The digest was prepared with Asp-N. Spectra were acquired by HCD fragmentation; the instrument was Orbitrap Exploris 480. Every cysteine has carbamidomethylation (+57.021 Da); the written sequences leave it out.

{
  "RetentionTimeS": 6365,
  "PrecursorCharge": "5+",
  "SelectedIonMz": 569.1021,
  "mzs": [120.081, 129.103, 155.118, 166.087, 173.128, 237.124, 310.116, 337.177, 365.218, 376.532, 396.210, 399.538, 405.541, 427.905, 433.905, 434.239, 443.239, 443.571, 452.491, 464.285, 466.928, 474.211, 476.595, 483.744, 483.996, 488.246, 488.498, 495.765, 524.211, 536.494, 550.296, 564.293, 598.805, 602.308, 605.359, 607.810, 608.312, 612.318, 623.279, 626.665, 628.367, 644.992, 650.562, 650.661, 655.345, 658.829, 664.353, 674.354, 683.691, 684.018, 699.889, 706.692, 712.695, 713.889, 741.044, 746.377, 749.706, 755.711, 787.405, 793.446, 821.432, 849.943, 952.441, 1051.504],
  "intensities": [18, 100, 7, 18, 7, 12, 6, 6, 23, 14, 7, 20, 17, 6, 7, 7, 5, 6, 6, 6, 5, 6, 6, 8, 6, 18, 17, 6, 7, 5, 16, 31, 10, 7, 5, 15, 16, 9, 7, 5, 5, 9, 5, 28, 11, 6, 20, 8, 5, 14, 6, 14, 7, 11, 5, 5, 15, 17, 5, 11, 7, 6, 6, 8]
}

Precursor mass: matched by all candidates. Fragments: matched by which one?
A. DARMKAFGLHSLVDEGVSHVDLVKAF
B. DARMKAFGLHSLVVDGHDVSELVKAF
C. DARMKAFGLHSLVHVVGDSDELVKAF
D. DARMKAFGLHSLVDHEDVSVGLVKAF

Answer: B

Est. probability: 0.99
Assignments:
y1	166.087
y2	237.124
y3	365.218
y4	464.285
y7	793.446
y12++	658.829
b4	474.211
b5	602.308
b6++	337.177
b9++	495.765
b10++	564.293
b10+++	376.532
b11++	607.810
b11+++	405.541
b12++	664.353
b12+++	443.239
b13++	713.889
b17+++	612.318
b18+++	650.661
b20+++	712.695
b21+++	755.711
b11-H2O++	598.805
DGH internal	310.116
immonium F	120.081
b12+++ 13C	443.571
b11++ 13C	608.312